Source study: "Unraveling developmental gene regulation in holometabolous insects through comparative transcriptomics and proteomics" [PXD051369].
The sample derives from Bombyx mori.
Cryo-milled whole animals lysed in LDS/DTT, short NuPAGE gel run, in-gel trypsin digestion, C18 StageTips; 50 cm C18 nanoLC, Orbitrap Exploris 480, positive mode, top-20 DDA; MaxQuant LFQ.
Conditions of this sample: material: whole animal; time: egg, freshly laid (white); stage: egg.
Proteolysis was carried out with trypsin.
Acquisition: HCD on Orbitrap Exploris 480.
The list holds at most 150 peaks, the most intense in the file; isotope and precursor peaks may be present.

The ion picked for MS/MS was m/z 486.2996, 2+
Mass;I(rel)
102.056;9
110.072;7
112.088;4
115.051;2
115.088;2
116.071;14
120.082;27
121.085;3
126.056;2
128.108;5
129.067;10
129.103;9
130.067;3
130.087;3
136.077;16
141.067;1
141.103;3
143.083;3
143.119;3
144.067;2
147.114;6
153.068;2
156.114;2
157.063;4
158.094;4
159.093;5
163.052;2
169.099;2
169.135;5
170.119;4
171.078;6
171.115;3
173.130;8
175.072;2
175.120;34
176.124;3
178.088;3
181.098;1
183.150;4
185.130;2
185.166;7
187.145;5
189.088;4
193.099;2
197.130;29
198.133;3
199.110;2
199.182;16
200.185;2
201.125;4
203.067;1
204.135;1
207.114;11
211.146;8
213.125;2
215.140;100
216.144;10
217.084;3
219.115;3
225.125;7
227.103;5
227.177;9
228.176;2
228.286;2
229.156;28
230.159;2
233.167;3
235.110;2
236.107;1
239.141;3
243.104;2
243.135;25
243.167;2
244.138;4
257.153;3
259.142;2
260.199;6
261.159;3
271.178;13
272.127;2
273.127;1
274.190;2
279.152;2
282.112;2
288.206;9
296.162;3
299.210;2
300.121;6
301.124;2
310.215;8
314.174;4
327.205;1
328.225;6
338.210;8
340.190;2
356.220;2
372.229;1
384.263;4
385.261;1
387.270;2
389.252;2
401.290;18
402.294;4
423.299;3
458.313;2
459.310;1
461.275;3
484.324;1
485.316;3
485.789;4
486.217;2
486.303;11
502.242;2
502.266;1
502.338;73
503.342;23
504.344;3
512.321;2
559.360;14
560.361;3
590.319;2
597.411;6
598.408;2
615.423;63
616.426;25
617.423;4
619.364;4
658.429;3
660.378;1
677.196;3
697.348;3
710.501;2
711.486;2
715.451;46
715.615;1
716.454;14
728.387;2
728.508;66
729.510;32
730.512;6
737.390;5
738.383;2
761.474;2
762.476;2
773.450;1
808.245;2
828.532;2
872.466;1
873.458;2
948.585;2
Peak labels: 175.120 -> y1, 389.252 -> y3, 502.338 -> y4, 559.360 -> y5, 658.429 -> y6, 715.451 -> y7, 828.532 -> y8, 144.067 -> b1, 257.153 -> b2, 314.174 -> b3, 158.094 -> y1-NH3, 259.142 -> y2-NH3, 372.229 -> y3-NH3, 484.324 -> y4-H2O, 271.178 -> y5-H2O(2+), 239.141 -> b2-H2O, 296.162 -> b3-H2O, 116.071 -> a1, 229.156 -> a2, 486.303 -> precursor(2+), 310.215 -> int(LIT-H2O), 327.205 -> int(IGVG), 328.225 -> int(LIT), 112.088 -> imm(R-NH3), 176.124 -> y1 M+1, 230.159 -> a2 M+1, 503.342 -> y4 M+1, 504.344 -> y4 M+2, 560.361 -> y5 M+1, 716.454 -> y7 M+1
What it could be:
  [Acetyl]-TIGVGLITR (85%)
  something else (15%)
Molecular formula: C43H78N12O13
Precursor error: +3.6 ppm
Matched intensity: 29%
Taxon: Bombyx mori
Neutral mass: 970.585 Da
Order not shown by the fragments: I7-T8